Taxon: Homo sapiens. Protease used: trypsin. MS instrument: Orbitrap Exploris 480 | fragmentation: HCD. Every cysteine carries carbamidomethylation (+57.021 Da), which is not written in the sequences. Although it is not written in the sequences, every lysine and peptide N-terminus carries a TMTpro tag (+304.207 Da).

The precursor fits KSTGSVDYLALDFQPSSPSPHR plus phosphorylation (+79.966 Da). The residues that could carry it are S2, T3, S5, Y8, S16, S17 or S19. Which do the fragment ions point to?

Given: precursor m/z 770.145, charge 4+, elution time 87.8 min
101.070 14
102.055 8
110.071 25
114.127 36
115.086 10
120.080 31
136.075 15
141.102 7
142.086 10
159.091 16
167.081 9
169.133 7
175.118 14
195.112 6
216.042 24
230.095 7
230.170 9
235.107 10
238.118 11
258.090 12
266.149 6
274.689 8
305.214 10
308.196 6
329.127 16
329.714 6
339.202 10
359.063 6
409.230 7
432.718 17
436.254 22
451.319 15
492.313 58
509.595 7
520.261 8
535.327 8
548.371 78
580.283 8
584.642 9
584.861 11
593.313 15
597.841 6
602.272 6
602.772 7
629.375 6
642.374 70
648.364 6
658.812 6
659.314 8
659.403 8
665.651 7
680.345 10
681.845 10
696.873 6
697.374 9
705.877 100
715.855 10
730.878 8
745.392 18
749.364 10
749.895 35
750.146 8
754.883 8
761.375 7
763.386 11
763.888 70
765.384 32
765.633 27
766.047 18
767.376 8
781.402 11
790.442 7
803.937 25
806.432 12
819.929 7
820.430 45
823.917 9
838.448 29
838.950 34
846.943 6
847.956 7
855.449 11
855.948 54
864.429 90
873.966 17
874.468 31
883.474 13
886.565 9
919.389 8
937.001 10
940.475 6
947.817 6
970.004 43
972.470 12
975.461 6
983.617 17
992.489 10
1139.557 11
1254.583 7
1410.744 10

Judged by b5 2+ at 535.327, b6 2+ at 584.861 and b7 2+ at 642.374, the fit is to Y8 and not to S5. What is seen for b5 2+ at 535.327, b6 2+ at 584.861 and b7 2+ at 642.374 fits Y8 and does not fit T3. ion(s): b5 2+ at 535.327, b6 2+ at 584.861 and b7 2+ at 642.374 | fits: Y8 | does not fit: S2. The residue carrying it is Y8: KSTGSVDY[Phospho]LALDFQPSSPSPHR.

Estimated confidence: 0.99
Explained peaks: [(175.118, "y1"), (409.230, "y3"), (593.313, "y5"), (680.345, "y6"), (767.376, "y7"), (864.429, "y8"), (432.718, "y8 2+"), (992.489, "y9"), (1139.557, "y10"), (1254.583, "y11"), (535.327, "b5 2+"), (584.861, "b6 2+"), (642.374, "b7 2+"), (763.888, "b8 2+"), (820.430, "b9 2+"), (855.948, "b10 2+"), (970.004, "b12 2+"), (749.364, "y7-H2O"), (975.461, "y9-NH3"), (754.883, "b8-H2O 2+"), (846.943, "b10-H2O 2+"), (765.633, "precursor-H2O 4+"), (101.070, "imm Q"), (110.071, "imm H"), (120.080, "imm F"), (136.075, "imm Y"), (216.042, "imm Y(ph)"), (305.214, "intact tag")]